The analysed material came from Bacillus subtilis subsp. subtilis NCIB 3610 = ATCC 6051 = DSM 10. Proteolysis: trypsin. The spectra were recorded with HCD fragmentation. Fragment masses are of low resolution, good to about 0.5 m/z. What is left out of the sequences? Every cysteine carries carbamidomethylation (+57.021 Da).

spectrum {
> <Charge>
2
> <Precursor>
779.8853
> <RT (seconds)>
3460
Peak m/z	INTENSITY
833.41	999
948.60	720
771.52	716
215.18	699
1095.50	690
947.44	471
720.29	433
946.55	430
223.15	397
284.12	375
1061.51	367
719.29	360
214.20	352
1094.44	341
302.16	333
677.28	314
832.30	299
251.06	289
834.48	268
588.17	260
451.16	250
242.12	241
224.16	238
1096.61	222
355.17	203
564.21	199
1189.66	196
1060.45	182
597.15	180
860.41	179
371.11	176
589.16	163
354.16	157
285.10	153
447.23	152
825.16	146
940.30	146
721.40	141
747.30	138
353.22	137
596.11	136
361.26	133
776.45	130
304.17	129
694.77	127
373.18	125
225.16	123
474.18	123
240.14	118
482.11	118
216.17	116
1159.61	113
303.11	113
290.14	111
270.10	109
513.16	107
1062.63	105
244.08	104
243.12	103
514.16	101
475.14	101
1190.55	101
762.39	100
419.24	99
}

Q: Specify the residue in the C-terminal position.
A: Arginine, written R.

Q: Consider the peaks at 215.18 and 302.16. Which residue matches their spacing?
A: The step is 86.98; serine (S) has residue mass 87.03 and matches it.

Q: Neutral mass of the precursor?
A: Neutral mass: 1557.756 Da; formula: (m/z − 1.00728) × 2.

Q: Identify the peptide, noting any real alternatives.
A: TLSYFDIMNLADR (0.99)

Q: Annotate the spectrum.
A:
b2 215.18
b3-H2O 284.12
y2 290.14
b3 302.16
y3 361.26
b4-H2O 447.23
y4 474.18
y5 588.17
y6 719.29
y7 832.30
y8 947.44
y9 1094.44